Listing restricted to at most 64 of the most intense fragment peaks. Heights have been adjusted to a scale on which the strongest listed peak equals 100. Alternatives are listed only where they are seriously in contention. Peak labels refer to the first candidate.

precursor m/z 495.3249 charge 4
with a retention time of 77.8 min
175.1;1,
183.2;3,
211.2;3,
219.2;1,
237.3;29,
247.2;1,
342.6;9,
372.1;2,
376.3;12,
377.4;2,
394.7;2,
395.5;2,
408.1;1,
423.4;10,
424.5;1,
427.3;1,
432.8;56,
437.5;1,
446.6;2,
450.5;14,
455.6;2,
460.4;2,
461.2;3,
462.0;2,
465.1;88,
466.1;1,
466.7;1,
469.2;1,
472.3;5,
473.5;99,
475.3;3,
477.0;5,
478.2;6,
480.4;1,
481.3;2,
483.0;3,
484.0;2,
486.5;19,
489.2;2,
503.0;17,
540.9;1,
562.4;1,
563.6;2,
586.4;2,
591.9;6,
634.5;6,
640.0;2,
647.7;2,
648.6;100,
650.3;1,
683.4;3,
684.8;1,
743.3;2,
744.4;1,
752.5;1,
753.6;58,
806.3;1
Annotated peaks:
376.3  y1
473.5  y2
237.3  y2++
586.4  y3
683.4  y4
342.6  y4++
743.3  b2
563.6  b6++
591.9  b7++
648.6  b8++
432.8  b8+++
465.1  b9+++
753.6  b10++
503.0  b10+++
483.0  y7-H2O++
377.4  y1 13C
744.4  b2 13C
Assignment: [+229.1629]-RK[+229.1629]VPGEGLPLPK[+229.1629] (confidence 98%)
Monoisotopic mass: 1977.2708 Da
Error: -0.1 ppm
Cleavages seen: 7 of 11
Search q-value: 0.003
Taxon: Homo sapiens
Observed mass: 1977.270 Da
Residues whose order the peaks leave open: R1-K2, V3-E6

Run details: Material from Homo sapiens was analysed. Proteins were subjected to digestion with trypsin. Run on Orbitrap Fusion, fragmented with CID. Low-resolution MS/MS; allow 0.5 m/z on fragment masses.